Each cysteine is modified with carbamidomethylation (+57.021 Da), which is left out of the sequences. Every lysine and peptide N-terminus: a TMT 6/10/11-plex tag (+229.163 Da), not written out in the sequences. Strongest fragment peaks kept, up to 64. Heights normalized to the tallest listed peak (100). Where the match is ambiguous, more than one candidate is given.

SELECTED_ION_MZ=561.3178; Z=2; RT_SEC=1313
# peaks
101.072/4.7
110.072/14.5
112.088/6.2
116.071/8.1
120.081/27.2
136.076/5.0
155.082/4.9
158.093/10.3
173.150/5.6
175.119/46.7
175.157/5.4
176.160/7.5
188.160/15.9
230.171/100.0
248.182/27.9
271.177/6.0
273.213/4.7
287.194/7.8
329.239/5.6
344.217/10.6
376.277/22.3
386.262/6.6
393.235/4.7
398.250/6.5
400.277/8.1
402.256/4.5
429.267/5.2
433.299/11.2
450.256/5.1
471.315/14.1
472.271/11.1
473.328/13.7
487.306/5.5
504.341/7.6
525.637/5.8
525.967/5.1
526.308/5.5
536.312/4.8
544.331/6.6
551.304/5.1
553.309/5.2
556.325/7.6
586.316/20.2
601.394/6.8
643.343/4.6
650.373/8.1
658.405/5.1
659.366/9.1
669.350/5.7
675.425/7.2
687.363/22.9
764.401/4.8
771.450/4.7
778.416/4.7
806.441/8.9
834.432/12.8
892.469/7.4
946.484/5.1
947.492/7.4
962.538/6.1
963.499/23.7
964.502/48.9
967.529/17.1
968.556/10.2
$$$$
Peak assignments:
y1 +R	175.119
y4 +TFL	536.312
y5 +N	650.373
y6 +Q	778.416
b1 +N	344.217
b2 +Q	472.271
b3 +N	586.316
b4 +T	687.363
b5 +F	834.432
y1-NH3	158.093
y2-NH3	271.177
b4-H2O	669.350
a4	659.366
a5	806.441
imm(Q)	101.072
imm(R-NH3)	112.088
imm(F)	120.081
cleaved tag	230.171
Matches:
#1 NQNTFLR	99%
Mods: only the fixed ones
Error: +1.6 ppm
Bonds covered: 6 of 6
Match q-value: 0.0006
Residues the ladder does not order: none

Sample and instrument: The biological source of the sample is Homo sapiens. The sample: run type: fraction series; material: synovial tissue; mixed groups: rheumatoid arthritis pools and osteoarthritis pools; extract: high pH reversed-phase peptide fraction. The enzyme used for digestion was trypsin. For these measurements the instrument was Q Exactive and fragmentation was done by HCD.